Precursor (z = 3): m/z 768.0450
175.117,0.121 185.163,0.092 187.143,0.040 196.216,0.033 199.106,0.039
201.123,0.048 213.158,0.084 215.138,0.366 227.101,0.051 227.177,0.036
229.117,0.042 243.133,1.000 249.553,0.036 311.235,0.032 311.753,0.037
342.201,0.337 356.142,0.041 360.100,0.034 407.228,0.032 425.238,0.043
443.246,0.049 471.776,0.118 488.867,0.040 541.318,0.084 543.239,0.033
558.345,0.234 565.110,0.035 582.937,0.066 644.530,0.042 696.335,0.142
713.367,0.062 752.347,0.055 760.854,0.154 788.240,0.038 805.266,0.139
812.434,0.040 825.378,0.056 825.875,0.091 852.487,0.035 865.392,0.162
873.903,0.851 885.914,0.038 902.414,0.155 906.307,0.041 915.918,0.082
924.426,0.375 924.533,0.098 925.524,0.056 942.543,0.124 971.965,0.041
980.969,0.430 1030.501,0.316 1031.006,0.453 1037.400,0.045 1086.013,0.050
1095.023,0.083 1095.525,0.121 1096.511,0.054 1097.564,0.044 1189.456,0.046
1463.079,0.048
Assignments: y1 +R = 175.117, y4 +LNR = 558.345, y8 = 942.543, y8^2+ = 471.776, y12^2+ = 696.335, y13^2+ +E = 760.854, y14^2+ +E = 825.378, y15^2+ +P = 873.903, y16^2+ +T = 924.426, y17^2+ +I = 980.969, y18^2+ +V = 1030.501, y19^2+ +E = 1095.023, b2 +IE = 243.133, b3 +V = 342.201, y4-NH3 = 541.318, y6-NH3 = 713.367, y7-NH3 = 812.434, y8-H2O = 924.533, y8-NH3 = 925.524, y10-NH3 = 1097.564, y13-NH3^2+ = 752.347, y15-NH3^2+ = 865.392, y16-NH3^2+ = 915.918, y17-H2O^2+ = 971.965, y19-H2O^2+ = 1086.013, a2 = 215.138, internal-VI-CO = 185.163, internal-TP = 199.106, internal-EV-CO = 201.123, internal-VI = 213.158, internal-PE = 227.101, internal-EV = 229.117, internal-PEE = 356.142, internal-EVIT = 443.246, y14^2+ 13C = 825.875, y18^2+ 13C = 1031.006, y19^2+ 13C = 1095.525
Proposed peptide: IEVITPEENM[+31.9898]GDIVGDLNRR
Est. probability: 90%
Molecular formula: C95H160N28O36S; Monoisotopic mass: 2301.1271 Da; Precursor mass error: -6.0 ppm; Share of listed intensity explained: 85%; Backbone bonds with an ion: 11 of 19; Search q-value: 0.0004; Neutral mass: 2301.113 Da; Stretches of unproven order: N9-D12, I13-D16, L17-R19

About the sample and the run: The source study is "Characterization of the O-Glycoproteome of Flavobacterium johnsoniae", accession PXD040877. Sample source (organism): Flavobacterium johnsoniae UW101. Recorded for this sample: strain: UW101; material: soluble fraction; extract: SDS-PAGE gel bands, trypsin digest. Proteins were proteolysed with trypsin. What were the spectra measured on? Orbitrap Fusion Lumos.